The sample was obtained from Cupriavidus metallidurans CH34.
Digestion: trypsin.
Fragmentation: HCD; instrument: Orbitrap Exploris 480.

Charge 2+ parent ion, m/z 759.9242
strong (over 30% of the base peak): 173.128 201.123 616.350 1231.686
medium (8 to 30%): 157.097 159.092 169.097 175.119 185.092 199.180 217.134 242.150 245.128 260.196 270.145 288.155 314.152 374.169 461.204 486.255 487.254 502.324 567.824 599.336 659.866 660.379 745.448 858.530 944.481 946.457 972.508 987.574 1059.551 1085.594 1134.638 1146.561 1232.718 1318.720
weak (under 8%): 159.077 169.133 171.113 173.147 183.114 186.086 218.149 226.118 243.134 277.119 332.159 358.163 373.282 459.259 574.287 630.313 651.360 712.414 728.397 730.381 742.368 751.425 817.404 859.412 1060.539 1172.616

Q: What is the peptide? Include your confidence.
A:
  SLSPFELKDELIK (99%)

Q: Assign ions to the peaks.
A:
a2: 173.128
b2: 201.123
y10++: 616.350
y10: 1231.686
y11++: 659.866
y8: 987.574
int(PF-CO): 217.134
y9: 1134.638
y7: 858.530
int(PFE): 374.169
y2: 260.196
y6: 745.448
y11: 1318.720
int(PF): 245.128
b3: 288.155
y9++: 567.824
int(SP-CO): 157.097
int(SPFE): 461.204
y5-H2O: 599.336
int(PFEL): 487.254
int(SP): 185.092
y4: 502.324
b3-H2O: 270.145
int(ELKD): 486.255
int(SPF-H2O): 314.152
b10: 1146.561
int(DEL): 358.163
y3: 373.282
int(FE): 277.119
b2-H2O: 183.114
y11-NH3++: 651.360
int(PFELKD): 730.381
int(EL): 243.134
int(SPF): 332.159